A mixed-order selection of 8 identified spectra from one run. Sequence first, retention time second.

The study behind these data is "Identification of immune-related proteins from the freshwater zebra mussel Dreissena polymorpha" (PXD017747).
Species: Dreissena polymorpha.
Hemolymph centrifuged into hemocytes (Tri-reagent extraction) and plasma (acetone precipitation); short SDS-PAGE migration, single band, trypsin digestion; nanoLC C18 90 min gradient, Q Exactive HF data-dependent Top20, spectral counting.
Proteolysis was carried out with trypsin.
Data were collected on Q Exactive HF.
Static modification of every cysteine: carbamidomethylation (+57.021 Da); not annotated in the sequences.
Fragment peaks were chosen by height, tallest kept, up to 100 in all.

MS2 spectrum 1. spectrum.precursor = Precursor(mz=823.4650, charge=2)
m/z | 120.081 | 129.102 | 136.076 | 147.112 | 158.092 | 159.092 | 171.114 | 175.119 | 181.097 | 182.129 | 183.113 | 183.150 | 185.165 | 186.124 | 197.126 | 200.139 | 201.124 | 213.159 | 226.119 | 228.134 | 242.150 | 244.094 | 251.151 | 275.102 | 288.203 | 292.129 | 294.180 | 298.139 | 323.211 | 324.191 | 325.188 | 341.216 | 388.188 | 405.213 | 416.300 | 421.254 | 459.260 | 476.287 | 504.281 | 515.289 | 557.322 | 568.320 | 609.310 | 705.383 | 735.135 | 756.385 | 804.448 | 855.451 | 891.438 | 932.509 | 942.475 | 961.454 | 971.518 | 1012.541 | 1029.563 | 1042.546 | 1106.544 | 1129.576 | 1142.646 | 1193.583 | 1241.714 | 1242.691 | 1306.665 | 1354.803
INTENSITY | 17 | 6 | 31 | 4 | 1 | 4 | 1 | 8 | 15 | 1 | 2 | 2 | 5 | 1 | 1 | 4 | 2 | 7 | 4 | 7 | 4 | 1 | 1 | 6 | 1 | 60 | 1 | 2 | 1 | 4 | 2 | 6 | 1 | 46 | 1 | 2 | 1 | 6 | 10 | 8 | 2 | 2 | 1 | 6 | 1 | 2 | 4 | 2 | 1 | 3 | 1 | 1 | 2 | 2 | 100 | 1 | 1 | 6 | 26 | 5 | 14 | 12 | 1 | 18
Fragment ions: 175.12 y1 +R; 421.25 y3 +FV; 568.32 y4 +F; 705.38 y5 +H; 804.45 y6 +V; 932.51 y7 +Q; 1029.56 y8 +P; 515.29 y8^2; 1142.65 y9 +I; 1241.71 y10 +V; 1354.80 y11 +L; 292.13 b2 +YQ; 405.21 b3 +L; 504.28 b4 +V; 158.09 y1-NH3; 1012.54 y8-NH3; 275.10 b2-NH3; 388.19 b3-NH3; 476.29 a4; 185.17 int. LV-CO; 200.14 int. QV-CO; 213.16 int. LV; 226.12 int. PQ; 228.13 int. QV; 242.15 int. QL; 325.19 int. PQV; 341.22 int. QLV; 609.31 int. PQVHF; 756.39 int. PQVHFF; 120.08 immonium F; 136.08 immonium Y
Shortlist:
* YQLVIPQVHFFVR | almost certain, 99%
Eluted at 78.5 min

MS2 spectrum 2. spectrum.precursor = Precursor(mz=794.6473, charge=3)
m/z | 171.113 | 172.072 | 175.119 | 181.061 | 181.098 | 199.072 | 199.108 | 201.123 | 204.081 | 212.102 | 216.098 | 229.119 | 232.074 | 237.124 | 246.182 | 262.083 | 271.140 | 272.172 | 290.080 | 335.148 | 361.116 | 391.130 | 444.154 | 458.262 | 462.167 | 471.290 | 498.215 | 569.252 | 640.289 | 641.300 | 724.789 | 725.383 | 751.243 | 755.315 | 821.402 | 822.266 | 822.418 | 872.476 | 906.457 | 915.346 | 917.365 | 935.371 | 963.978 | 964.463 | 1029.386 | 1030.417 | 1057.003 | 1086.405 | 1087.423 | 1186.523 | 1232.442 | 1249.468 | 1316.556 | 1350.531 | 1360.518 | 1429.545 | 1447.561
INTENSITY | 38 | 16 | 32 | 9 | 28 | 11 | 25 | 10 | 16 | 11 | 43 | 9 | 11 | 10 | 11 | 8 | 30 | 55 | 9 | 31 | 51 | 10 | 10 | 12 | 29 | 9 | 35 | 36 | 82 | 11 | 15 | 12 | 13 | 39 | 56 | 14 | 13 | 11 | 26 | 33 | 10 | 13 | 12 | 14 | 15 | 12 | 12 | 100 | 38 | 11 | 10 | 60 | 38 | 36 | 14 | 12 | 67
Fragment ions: 175.12 y1 +R; 335.15 y2 +C; 498.22 y3 +Y; 569.25 y4 +A; 640.29 y5 +A; 755.32 y6 +D; 915.35 y7 +C; 1029.39 y8 +N; 1086.41 y9 +G; 1249.47 y10 +Y; 1350.53 y11 +T; 1447.56 y12 +P; 232.07 b2 +CA; 361.12 b3 +E; 462.17 b4 +T; 751.24 b6 +CE; 822.27 b7 +A; 935.37 b8 +L; 1232.44 y10-NH3; 1429.55 y12-H2O; 444.15 b4-H2O; 917.37 b8-H2O; 204.08 a2; 171.11 int. PT-CO; 172.07 int. GN; 181.10 int. PT-H2O; 199.11 int. PT; 290.08 int. CE; 391.13 int. ETC
Shortlist:
* CAETCEALPTYGNCDAAYCR | almost certain, 99%
Eluted at 53.2 min

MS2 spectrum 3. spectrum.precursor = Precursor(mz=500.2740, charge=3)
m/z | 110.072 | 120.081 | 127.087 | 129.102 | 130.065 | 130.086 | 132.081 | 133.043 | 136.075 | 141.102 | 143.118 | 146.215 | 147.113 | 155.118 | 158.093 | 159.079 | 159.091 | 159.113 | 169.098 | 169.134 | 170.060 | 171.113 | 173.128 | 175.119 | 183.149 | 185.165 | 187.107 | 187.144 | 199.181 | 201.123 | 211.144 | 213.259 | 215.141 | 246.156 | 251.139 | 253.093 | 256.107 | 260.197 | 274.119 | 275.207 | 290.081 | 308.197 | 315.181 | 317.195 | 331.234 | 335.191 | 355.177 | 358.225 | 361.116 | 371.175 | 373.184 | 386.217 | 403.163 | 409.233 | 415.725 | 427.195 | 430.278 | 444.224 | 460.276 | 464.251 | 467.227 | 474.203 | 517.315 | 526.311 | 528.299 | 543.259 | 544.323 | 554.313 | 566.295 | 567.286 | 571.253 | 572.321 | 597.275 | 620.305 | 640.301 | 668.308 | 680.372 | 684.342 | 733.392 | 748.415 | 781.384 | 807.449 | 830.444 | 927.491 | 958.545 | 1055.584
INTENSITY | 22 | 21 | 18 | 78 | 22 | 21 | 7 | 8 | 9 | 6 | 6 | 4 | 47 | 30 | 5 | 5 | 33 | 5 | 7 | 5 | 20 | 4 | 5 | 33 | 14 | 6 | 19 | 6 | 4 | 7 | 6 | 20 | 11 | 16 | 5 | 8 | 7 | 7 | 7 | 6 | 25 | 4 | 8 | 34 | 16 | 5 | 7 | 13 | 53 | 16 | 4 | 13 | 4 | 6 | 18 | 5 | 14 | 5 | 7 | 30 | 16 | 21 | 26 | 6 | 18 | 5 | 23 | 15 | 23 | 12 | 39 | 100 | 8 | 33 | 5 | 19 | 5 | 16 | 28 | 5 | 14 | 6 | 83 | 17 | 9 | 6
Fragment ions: 147.11 y1 +K; 260.20 y2 +I; 331.23 y3 +A; 460.28 y4 +E; 620.31 y5 +C; 733.39 y6 +L; 830.44 y7 +P; 415.73 y7^2; 927.49 y8 +P; 464.25 y8^2; 315.18 b2 +KW; 158.09 b2^2; 572.32 b5 +SVA; 335.19 b6^2 +P; 129.10 y1-H2O; 130.09 y1-NH3; 554.31 b5-H2O; 748.42 b7-H2O; 544.32 a5; 308.20 int. PPL; 355.18 int. WSV-H2O; 361.12 int. CEA; 371.18 int. PLC; 373.18 int. WSV; 403.16 int. LCE; 444.22 int. WSVA; 474.20 int. LCEA; 571.25 int. PLCEA; 668.31 int. PPLCEA; 684.34 int. PLCEAI; 133.04 immonium C(cam); 159.09 immonium W
Shortlist:
* KWSVAPPLCEAIK | almost certain, 99%
Eluted at 58.5 min

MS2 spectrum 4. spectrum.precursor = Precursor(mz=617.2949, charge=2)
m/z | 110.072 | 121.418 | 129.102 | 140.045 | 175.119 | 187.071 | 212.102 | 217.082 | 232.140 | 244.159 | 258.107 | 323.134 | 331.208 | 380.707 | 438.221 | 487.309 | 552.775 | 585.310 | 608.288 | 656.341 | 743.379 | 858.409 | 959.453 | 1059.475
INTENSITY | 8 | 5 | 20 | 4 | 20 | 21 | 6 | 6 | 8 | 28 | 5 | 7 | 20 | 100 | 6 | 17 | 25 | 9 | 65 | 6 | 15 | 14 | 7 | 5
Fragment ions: 175.12 y1 +R; 232.14 y2 +G; 331.21 y3 +V; 487.31 y4 +R; 380.71 y7^2 +SAD; 438.22 y8^2 +D; 552.78 y11^2 +GAT; 187.07 b2 +EG; 258.11 b3 +A; 1059.48 b11; 585.31 y5-NH3; 656.34 y6-NH3; 743.38 y7-NH3; 858.41 y8-NH3; 959.45 y9-NH3; 608.29 prec-H2O^2; 217.08 int. TD
Shortlist:
* EGATDSADRVGR | almost certain, 99%
Eluted at 15.2 min

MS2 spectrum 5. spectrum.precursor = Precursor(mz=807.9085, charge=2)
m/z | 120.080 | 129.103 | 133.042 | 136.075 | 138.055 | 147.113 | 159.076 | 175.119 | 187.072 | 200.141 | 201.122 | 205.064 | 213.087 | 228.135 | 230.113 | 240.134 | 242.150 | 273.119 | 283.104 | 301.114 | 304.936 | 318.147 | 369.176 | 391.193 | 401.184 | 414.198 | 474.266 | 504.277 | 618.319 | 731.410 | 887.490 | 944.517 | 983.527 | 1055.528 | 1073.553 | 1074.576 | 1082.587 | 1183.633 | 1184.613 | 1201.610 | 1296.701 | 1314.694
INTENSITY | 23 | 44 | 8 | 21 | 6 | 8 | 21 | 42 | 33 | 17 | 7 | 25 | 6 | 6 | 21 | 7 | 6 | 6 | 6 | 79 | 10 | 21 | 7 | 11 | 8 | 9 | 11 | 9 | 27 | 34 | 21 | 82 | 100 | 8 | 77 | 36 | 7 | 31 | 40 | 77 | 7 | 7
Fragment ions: 175.12 y1 +R; 391.19 y3 +SE; 504.28 y4 +L; 618.32 y5 +N; 731.41 y6 +I; 887.49 y8 +GV; 944.52 y9 +G; 1073.55 y10 +E; 1201.61 y11 +Q; 1314.69 y12 +I; 187.07 b2 +DA; 301.11 b3 +N; 414.20 b4 +I; 1296.70 y12-H2O; 283.10 b3-H2O; 159.08 a2; 273.12 a3; 200.14 int. NI-CO; 201.12 int. LS; 228.14 int. NI; 242.15 int. IQ
Shortlist:
* DANIQEGGVINLSER | almost certain, 99%
Eluted at 61.2 min

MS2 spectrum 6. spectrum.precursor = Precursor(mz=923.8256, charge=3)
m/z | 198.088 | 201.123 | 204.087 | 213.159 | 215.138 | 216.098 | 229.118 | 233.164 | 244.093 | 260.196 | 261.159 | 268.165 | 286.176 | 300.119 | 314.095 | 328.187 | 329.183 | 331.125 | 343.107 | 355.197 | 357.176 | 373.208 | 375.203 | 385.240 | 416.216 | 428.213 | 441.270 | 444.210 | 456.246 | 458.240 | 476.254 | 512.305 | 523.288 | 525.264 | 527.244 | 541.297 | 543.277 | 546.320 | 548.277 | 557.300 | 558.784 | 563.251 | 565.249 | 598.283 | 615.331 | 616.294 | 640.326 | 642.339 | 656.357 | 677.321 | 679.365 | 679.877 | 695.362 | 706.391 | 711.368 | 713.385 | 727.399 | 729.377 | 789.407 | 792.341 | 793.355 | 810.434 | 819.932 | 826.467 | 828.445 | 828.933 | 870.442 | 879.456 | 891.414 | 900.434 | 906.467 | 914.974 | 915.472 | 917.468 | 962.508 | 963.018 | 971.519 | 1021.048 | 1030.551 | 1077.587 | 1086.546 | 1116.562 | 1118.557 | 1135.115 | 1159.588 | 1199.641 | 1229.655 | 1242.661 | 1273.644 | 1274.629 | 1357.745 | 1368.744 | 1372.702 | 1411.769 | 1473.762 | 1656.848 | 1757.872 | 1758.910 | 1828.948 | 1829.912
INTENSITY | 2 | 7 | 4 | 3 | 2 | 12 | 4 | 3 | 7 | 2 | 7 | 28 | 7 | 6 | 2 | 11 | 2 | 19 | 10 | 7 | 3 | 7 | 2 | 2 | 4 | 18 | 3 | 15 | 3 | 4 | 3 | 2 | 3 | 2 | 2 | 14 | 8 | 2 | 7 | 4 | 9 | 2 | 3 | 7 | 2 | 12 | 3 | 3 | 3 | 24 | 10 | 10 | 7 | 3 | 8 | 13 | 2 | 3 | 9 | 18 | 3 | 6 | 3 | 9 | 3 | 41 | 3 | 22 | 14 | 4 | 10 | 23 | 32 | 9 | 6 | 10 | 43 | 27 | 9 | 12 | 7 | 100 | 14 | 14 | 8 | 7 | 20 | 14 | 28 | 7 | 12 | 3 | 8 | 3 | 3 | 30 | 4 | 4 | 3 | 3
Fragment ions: 548.28 y5; 677.32 y6 +E; 792.34 y7 +D; 891.41 y8 +V; 1116.56 y10 +PK; 558.78 y10^2; 1229.66 y11 +L; 615.33 y11^2; 1357.75 y12 +K; 679.37 y12^2; 1656.85 y15 +PSD; 828.93 y15^2; 879.46 y16^2 +T; 1828.95 y17 +A; 914.97 y17^2; 971.52 y18^2 +L; 1021.05 y19^2 +V; 1077.59 y20^2 +L; 1135.12 y21^2 +D; 1242.66 y23^2 +SQ; 286.18 b3 +ATI; 373.21 b4 +S; 616.29 b6 +QD; 729.38 b7 +L; 828.45 b8 +V; 819.93 y15-H2O^2; 870.44 y16-H2O^2; 906.47 y17-NH3^2; 962.51 y18-H2O^2; 268.17 b3-H2O; 355.20 b4-H2O; 598.28 b6-H2O; 711.37 b7-H2O; 810.43 b8-H2O; 198.09 int. SQ-H2O; 201.12 int. IS; 213.16 int. LV; 215.14 int. TI; 216.10 int. SQ; 229.12 int. DL; 244.09 int. QD; 300.12 int. PSD; 328.19 int. DLV; 329.18 int. ISQ; 331.13 int. SQD; 357.18 int. QDL; 428.21 int. PSDK; 441.27 int. DLVL; 444.21 int. ISQD; 456.25 int. QDLV; 541.30 int. PSDKL; 915.47 y17^2 iso1
Shortlist:
* ATISQDLVLATPSDKLPKVDESTQGR | almost certain, 99%
Probably co-isolated: LFNTVNEIQNENTALK, charge 2, m/z 924.48; its peaks: 260.20 y2; 261.16 b2; 375.20 b3; 476.25 b4; 546.32 y5; 789.41 y7; 917.47 y8; 1030.55 y9; 1159.59 y10; 1273.64 y11; 1372.70 y12; 1473.76 y13
Eluted at 62.0 min

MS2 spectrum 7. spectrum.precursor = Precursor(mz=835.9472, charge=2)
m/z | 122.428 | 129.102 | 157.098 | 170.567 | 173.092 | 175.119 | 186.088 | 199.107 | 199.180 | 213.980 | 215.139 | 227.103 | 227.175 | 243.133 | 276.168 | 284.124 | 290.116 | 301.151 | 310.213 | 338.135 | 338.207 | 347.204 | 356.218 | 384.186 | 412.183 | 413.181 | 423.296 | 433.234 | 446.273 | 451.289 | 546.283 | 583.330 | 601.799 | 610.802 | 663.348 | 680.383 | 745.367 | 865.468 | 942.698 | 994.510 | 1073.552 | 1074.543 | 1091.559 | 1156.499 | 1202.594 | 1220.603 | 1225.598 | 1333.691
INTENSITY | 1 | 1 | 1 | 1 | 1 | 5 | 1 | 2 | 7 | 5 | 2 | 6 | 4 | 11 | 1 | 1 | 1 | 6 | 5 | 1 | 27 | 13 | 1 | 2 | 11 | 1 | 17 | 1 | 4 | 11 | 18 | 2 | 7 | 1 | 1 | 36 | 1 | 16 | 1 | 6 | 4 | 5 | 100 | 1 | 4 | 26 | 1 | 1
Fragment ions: 175.12 y1 +R; 276.17 y2 +T; 347.20 y3 +A; 446.27 y4 +V; 583.33 y5 +H; 680.38 y6 +P; 865.47 y8 +GQ; 433.23 y8^2; 994.51 y9 +E; 1091.56 y10 +P; 546.28 y10^2; 1220.60 y11 +E; 610.80 y11^2; 1333.69 y12 +I; 338.21 b3 +[Gln->pyro-Glu]-QLL; 451.29 b4 +I; 663.35 y6-NH3; 1073.55 y10-H2O; 1074.54 y10-NH3; 1202.59 y11-H2O; 601.80 y11-H2O^2; 310.21 a3; 423.30 a4; 173.09 int. AT; 186.09 int. GQ; 199.11 int. EP-CO; 199.18 int. LL-CO; 215.14 int. IE-CO; 227.10 int. EP; 227.18 int. LL; 243.13 int. IE; 284.12 int. PEG; 356.22 int. LIE; 412.18 int. PEGQ
Shortlist:
* [Gln->pyro-Glu]-QLLIEPEGQPHVATR | almost certain, 99%
Eluted at 67.3 min

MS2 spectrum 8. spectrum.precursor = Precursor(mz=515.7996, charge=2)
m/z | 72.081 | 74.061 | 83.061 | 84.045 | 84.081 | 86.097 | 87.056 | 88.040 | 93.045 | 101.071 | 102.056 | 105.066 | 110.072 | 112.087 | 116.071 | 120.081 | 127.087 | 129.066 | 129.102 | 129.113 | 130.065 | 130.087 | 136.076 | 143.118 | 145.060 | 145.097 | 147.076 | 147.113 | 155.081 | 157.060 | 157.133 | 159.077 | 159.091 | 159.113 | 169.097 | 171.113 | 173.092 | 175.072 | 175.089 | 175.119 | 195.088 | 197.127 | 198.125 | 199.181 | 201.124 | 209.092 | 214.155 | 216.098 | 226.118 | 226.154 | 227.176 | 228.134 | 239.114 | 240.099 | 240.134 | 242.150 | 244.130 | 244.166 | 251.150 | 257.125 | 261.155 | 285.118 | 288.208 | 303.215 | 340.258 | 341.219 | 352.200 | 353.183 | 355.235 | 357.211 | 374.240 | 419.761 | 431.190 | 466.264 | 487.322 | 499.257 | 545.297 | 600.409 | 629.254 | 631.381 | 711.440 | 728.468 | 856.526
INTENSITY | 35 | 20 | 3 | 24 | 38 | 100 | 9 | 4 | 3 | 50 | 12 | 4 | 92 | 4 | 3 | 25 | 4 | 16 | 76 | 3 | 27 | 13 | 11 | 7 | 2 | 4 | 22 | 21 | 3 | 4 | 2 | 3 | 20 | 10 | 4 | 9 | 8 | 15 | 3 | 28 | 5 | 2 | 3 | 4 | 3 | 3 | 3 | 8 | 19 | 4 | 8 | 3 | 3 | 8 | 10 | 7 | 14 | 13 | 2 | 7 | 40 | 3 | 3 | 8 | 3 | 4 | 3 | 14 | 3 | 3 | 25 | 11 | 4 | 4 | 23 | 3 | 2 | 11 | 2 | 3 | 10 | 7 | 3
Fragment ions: 147.11 y1 +K; 261.16 y2 +N; 374.24 y3 +L; 487.32 y4 +L; 244.17 y4^2; 600.41 y5 +L; 728.47 y6 +Q; 856.53 y7 +Q; 175.07 b2 +SS; 431.19 b4 +QQ; 129.10 y1-H2O; 130.09 y1-NH3; 244.13 y2-NH3; 357.21 y3-NH3; 711.44 y6-NH3; 157.06 b2-H2O; 285.12 b3-H2O; 147.08 a2; 340.26 int. LLL; 341.22 int. LLN; 355.24 int. QLL; 84.05 immonium Q-NH3; 84.08 immonium K-NH3; 86.10 immonium L/I; 87.06 immonium N; 101.07 immonium Q
Shortlist:
* SSQQLLLNK | almost certain, 99%
Eluted at 37.7 min